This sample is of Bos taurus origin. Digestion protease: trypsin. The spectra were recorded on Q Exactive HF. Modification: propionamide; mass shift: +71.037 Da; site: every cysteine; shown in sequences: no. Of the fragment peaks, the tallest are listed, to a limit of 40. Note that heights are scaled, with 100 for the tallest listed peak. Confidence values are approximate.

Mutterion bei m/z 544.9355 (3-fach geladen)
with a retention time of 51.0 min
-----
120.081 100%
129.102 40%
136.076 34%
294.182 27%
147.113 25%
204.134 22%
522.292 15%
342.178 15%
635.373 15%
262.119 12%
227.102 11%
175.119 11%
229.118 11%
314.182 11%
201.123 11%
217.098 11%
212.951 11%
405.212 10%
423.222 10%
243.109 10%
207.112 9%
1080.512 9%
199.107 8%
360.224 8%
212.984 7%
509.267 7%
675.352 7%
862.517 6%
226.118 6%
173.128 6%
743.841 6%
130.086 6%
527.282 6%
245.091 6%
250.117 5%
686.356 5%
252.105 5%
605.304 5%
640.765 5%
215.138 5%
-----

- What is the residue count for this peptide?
  13 residues.

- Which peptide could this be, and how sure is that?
  FNYKDNTDLVEFK
Match probability: 0.99
Close rivals: none

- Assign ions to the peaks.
  120.081 = imm F; 129.102 = y1-H2O; 130.086 = y1-NH3; 136.076 = imm Y; 147.113 = y1; 201.123 = int DL-CO; 229.118 = int DL; 245.091 = b2-NH3; 262.119 = b2; 294.182 = y2; 405.212 = y3-H2O; 423.222 = y3; 522.292 = y4; 635.373 = y5; 686.356 = y11++; 743.841 = b12++; 1080.512 = y9

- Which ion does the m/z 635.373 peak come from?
  The peak at m/z 635.373 comes from y5, that is, the last 5 residues (LVEFK), charge 1+.

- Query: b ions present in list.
  b2 and b12.

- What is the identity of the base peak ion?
  Peak at m/z 120.081, assigned imm F: the immonium ion of phenylalanine.

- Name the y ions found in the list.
  y1, y2, y3, y4, y5, y9 and y11.